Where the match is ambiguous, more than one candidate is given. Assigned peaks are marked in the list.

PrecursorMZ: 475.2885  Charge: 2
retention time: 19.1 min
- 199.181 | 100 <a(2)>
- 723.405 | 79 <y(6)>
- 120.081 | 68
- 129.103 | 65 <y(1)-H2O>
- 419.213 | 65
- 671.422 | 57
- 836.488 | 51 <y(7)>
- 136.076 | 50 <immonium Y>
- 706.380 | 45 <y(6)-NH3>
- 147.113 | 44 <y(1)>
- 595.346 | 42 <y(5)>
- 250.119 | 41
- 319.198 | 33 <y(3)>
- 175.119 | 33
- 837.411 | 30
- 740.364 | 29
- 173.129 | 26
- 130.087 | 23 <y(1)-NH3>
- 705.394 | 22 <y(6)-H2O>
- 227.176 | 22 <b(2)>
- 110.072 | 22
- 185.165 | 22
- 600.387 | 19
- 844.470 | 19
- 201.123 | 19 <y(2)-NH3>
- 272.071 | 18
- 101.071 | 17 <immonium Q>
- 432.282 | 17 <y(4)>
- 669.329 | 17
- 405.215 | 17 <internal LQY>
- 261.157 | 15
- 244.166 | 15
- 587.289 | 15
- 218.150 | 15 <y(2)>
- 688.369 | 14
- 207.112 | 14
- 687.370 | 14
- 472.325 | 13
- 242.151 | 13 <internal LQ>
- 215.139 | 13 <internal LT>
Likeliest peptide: ILQYLTAK
Probability: 0.99
PTMs: none
Formula: C45H76N10O12
Theoretical neutral mass: 948.5644 Da
Bond coverage: 7 of 7
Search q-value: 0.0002
Species: Vibrio cholerae
Neutral mass: 948.562 Da

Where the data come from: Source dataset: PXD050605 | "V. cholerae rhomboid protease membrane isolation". Sample source (organism): Vibrio cholerae O1 biovar El Tor str. N16961. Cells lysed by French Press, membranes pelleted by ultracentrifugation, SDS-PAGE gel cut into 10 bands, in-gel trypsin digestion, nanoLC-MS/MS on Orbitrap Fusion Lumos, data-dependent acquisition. Sample details: strain: N16961; material: membrane fraction; fraction: gel band 10. Digestion protease: trypsin. Instrument | Orbitrap Fusion Lumos.